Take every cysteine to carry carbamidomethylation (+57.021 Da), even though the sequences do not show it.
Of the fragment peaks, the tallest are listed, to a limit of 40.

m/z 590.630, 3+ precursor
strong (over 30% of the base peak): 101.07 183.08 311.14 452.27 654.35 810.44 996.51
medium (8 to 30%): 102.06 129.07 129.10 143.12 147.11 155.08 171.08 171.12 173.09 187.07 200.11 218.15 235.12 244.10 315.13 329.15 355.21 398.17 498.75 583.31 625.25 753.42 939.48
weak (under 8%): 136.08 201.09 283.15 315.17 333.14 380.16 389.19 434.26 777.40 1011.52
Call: EAQSSTGIGEGVAMPHAK, probability 99%
PTMs: none
Elemental formula: C73H120N22O27S
Theoretical neutral mass: 1768.8414 Da
Explained intensity: 85%
Stretches of unproven order: E1-A2, S4-I8
Annotated peaks: {"101.07": "imm. Q", "102.06": "a1", "129.10": "y1-H2O", "143.12": "internal GI-CO", "147.11": "y1", "171.12": "internal GI", "173.09": "a2", "183.08": "b2-H2O", "187.07": "internal GE", "200.11": "internal AQ", "201.09": "b2", "218.15": "y2", "235.12": "internal PH", "244.10": "internal GEG", "311.14": "b3-H2O", "329.15": "b3", "333.14": "internal SSTG", "355.21": "y3", "398.17": "b4-H2O", "434.26": "y4-H2O", "452.27": "y4", "583.31": "y5", "654.35": "y6", "753.42": "y7", "810.44": "y8", "939.48": "y9", "996.51": "y10"}

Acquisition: The sample: material: bacterial cells; medium: meat simulation medium; time: exponential growth phase. Proteolysis: trypsin. Instrument used: Q Exactive HF-X. Fragmentation used: HCD.